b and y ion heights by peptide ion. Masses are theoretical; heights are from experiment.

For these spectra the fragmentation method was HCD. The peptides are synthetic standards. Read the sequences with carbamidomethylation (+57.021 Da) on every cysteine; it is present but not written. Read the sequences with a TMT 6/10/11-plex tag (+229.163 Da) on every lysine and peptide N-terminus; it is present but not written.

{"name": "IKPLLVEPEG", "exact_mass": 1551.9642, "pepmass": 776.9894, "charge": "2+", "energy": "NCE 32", "masses": [205.082, 302.135, 343.254, 431.177, 512.370, 561.904, 626.426, 674.952, 700.512, 739.473, 910.649, 1023.733, 1122.802, 1210.724, 1251.844], "heights": [3, 42, 3, 3, 26, 33, 100, 8, 16, 17, 7, 17, 22, 2, 55], "ion": ["y2", "y3", "b1", "y4", "b5^2+", "b6^2+", "b7^2+", "b8^2+", "b2", "b9^2+", "b4", "b5", "b6", "y9", "b7"]}

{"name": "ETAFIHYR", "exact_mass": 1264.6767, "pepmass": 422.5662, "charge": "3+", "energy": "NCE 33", "masses": [175.119, 238.124, 294.666, 338.182, 359.213, 368.200, 460.260, 475.241, 531.298, 588.325, 678.366, 735.394, 791.450], "heights": [22, 40, 6, 49, 12, 5, 36, 90, 100, 30, 69, 7, 11], "ion": ["y1", "y3^2+", "y4^2+", "y2", "b1", "y5^2+", "b2", "y3", "b3", "y4", "b4", "y5", "b5"]}

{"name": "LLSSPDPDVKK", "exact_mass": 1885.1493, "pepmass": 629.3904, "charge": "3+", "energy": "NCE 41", "masses": [343.254, 367.270, 376.276, 416.805, 456.338, 474.318, 522.845, 543.370, 628.884, 630.402, 672.400, 715.916, 733.534, 755.948, 772.458, 832.602, 842.482, 947.629, 1044.682, 1054.562, 1159.709, 1256.761], "heights": [40, 3, 18, 47, 25, 3, 100, 21, 6, 17, 3, 3, 5, 1, 3, 5, 36, 1, 9, 6, 1, 2], "ion": ["b1", "y2^2+", "y1", "y3^2+", "b2", "y4^2+", "y5^2+", "b3", "y7^2+", "b4", "y8^2+", "y9^2+", "y2", "b10^2+", "y10^2+", "y3", "b6", "y4", "y5", "b8", "y6", "y7"]}